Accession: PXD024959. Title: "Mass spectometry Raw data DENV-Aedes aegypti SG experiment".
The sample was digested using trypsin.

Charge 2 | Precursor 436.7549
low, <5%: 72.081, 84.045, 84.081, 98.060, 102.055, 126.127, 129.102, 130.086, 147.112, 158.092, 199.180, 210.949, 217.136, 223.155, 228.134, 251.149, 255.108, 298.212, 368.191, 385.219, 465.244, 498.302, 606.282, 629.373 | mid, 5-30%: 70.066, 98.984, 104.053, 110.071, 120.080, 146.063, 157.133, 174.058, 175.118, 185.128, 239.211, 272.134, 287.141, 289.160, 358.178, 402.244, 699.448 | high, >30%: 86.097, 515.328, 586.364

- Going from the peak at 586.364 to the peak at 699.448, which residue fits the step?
  The distance between the peaks is 113.084, which fits the residue mass of leucine or isoleucine (L/I), 113.084.

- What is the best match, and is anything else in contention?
  1. [Acetyl]-MLALINR (confidence 0.99)

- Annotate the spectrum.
  86.10 [imm(L/I)] | 586.36 [y(5)] | 515.33 [y(4)] | 287.14 [b(2)] | 402.24 [y(3)] | 175.12 [y(1)] | 699.45 [y(6)] | 146.06 [a(1)] | 104.05 [imm(M)] | 157.13 [int LA-CO] | 185.13 [int LA] | 289.16 [y(2)] | 272.13 [y(2)-NH3] | 358.18 [b(3)] | 174.06 [b(1)] | 385.22 [y(3)-NH3] | 158.09 [y(1)-NH3] | 228.13 [int IN] | 298.21 [int LAL] | 498.30 [y(4)-NH3]